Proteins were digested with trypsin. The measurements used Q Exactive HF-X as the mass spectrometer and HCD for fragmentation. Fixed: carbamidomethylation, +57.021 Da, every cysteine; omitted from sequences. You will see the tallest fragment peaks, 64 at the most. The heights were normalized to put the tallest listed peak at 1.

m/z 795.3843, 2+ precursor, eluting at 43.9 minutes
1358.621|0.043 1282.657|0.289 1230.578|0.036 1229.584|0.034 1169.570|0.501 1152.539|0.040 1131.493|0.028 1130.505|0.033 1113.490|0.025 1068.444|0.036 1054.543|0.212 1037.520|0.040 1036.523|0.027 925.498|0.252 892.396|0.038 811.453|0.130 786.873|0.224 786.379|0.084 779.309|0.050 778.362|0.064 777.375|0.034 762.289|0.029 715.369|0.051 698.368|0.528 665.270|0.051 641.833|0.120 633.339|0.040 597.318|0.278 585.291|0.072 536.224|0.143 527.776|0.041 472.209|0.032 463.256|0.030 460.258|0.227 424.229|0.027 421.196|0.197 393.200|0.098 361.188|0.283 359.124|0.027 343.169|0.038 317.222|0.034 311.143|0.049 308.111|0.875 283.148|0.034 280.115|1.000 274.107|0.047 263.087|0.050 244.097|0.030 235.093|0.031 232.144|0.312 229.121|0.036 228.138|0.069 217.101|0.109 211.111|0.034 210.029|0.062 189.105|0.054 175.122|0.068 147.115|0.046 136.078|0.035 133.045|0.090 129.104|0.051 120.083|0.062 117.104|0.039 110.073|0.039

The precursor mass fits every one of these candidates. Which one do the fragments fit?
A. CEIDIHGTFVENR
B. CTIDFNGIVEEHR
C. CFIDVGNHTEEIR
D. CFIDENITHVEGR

Which one? D, CFIDENITHVEGR. Matched ions (b and y): 2 for A, 2 for B, 12 for C and 24 for D.

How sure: 0.99
Marked peaks: {"immonium H": 110.073, "immonium F": 120.083, "a1": 133.045, "y1": 175.122, "int(NI)": 228.138, "int(ID)": 229.121, "y2": 232.144, "int(EN)": 244.097, "a2": 280.115, "b2": 308.111, "int(DEN)": 359.124, "y3": 361.188, "a3": 393.200, "b3": 421.196, "y4": 460.258, "y8²⁺": 463.256, "int(IDEN)": 472.209, "y9²⁺": 527.776, "b4": 536.224, "y10²⁺": 585.291, "y5": 597.318, "y11²⁺": 641.833, "b5": 665.270, "y6": 698.368, "y12²⁺": 715.369, "b6-NH3": 762.289, "b6": 779.309, "precursor-H2O²⁺": 786.379, "precursor-NH3²⁺": 786.873, "y7": 811.453, "b7": 892.396, "y8": 925.498, "y9-H2O": 1036.523, "y9-NH3": 1037.520, "y9": 1054.543, "b9-NH3": 1113.490, "b9": 1130.505, "y10-NH3": 1152.539, "y10": 1169.570, "b10": 1229.584, "b10 M+1": 1230.578, "y11": 1282.657, "b11": 1358.621}